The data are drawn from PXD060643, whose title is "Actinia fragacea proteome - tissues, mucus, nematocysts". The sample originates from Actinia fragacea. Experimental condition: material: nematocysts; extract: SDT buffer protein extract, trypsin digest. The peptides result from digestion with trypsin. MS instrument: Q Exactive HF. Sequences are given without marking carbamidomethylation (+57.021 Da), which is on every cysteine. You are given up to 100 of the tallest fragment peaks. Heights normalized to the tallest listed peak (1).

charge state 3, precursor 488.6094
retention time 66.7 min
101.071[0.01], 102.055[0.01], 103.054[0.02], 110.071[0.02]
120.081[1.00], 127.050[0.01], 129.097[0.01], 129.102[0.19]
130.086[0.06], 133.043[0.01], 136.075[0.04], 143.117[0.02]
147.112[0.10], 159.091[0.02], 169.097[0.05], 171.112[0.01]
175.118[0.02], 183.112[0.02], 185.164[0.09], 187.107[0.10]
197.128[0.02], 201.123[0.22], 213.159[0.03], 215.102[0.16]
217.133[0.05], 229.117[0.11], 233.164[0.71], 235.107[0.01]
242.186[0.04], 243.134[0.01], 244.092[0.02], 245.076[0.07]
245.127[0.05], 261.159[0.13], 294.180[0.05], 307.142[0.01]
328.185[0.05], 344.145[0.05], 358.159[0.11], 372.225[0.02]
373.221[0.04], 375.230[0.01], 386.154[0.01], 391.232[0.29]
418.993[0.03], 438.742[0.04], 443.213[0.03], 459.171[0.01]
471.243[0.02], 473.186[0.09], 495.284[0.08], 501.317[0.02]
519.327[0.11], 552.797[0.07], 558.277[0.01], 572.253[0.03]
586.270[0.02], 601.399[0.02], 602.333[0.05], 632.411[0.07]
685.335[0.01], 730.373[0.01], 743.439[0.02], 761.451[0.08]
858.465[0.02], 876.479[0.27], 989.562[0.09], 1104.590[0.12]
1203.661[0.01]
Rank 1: FIVDIEDIKPFK (90%); or FIVDIDEIKPFK (5%)
Elemental formula: C71H110N14O19; Precursor error: -0.5 ppm; Intensity explained: 87%; Cleavages seen: 9 of 11; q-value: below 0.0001; From protein: Probable protein disulfide-isomerase A4 isoform X1 (LOC116305047, A0A6P8IXX3); Residues: 32-43; Measured neutral mass: 1462.806 Da; Order not shown by the fragments: F1-I2, E6-D7
Fragment ions (top candidate): [(102.055, "imm. E"), (120.081, "imm. F"), (129.102, "y1-H2O"), (130.086, "y1-NH3"), (147.112, "y1"), (185.164, "int IV-CO"), (187.107, "int VD-CO"), (201.123, "int DI-CO"), (213.159, "int IV"), (215.102, "int VD"), (217.133, "int PF-CO"), (229.117, "int DI"), (233.164, "a2"), (242.186, "int IK"), (243.134, "int IE"), (245.076, "int ED"), (245.127, "int PF"), (261.159, "b2"), (294.180, "y2"), (328.185, "int IVD"), (358.159, "int DIE"), (373.221, "y3-H2O"), (391.232, "y3"), (438.742, "y7++"), (471.243, "int IEDI"), (473.186, "int DIED"), (495.284, "y8++"), (501.317, "y4-H2O"), (519.327, "y4"), (552.797, "y9++"), (602.333, "y10++"), (632.411, "y5"), (858.465, "y7-H2O"), (876.479, "y7"), (989.562, "y8"), (1104.590, "y9"), (1203.661, "y10")]